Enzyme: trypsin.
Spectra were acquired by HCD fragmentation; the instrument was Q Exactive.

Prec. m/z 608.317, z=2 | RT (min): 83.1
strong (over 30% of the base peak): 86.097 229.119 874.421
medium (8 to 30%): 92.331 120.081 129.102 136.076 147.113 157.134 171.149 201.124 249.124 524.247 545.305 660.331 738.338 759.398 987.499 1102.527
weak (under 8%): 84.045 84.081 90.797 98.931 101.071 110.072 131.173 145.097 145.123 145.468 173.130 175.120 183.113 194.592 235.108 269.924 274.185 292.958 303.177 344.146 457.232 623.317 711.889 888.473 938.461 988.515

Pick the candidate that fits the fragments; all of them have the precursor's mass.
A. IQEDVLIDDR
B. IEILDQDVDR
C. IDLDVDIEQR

C

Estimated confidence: confident, 99%
Annotated peaks: y_1 175.120; y_2 303.177; y_4 545.305; y_5 660.331; y_6 759.398; y_7 874.421; y_8 987.499; y_9 1102.527; b_2 229.119; b_4 457.232; a_2 201.124; DLD internal 344.146; immonium E-H2O 84.045; immonium L/I 86.097; immonium Q 101.071